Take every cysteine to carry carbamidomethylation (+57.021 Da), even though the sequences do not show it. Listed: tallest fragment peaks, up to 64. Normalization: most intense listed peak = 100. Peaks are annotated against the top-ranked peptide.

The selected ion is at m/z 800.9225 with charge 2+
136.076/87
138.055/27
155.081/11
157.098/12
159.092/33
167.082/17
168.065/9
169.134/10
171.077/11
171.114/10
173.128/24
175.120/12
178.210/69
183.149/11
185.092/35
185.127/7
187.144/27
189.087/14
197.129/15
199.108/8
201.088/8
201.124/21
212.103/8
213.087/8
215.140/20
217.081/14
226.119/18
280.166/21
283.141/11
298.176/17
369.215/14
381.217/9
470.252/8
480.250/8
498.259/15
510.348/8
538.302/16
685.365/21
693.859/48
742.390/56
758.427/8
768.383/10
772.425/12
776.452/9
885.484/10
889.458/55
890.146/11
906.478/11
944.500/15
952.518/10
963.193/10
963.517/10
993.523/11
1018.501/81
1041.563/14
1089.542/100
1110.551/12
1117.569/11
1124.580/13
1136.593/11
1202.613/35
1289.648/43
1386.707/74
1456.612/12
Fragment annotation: y1 +R at 175.120, y4 +SLY at 538.302, y5 +F at 685.365, y6 +G at 742.390, y7 +F at 889.458, y8 +E at 1018.501, y9 +A at 1089.542, y10 +L at 1202.613, y11 +S at 1289.648, y12 +P at 1386.707, y12++ at 693.859, b2 +IT at 215.140, b2-H2O at 197.129, b4-H2O at 381.217, a2 at 187.144, internal PS-CO at 157.098, internal PS-H2O at 167.082, internal TP-CO at 171.114, internal SL-CO at 173.128, internal PS at 185.092, internal LA at 185.127, internal TP at 199.108, internal AE at 201.088, internal SL at 201.124, internal PSL-H2O at 280.166, internal PSL at 298.176, internal PSLA at 369.215, internal PSLAE at 498.259, Imm-Y at 136.076
Sequence: ITPSLAEFGFSLYR
Posterior probability: 99%
Mods: none
Precursor mass error: +0.5 ppm
Share of listed intensity explained: 66%
Bond coverage: 10 of 13
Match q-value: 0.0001
Precursor neutral mass: 1599.830 Da
Order not fixed by the main ion series: I1-T2, S11-Y13

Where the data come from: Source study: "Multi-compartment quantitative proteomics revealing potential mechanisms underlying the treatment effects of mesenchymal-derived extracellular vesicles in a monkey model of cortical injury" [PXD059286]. The sample material stems from Macaca mulatta. Recorded for this sample: material: depleted plasma; health: cortical injury of primary motor cortex; time: 14 days after injury (before second infusion). The digesting enzyme was trypsin. Run on Orbitrap Fusion Lumos, fragmented with HCD.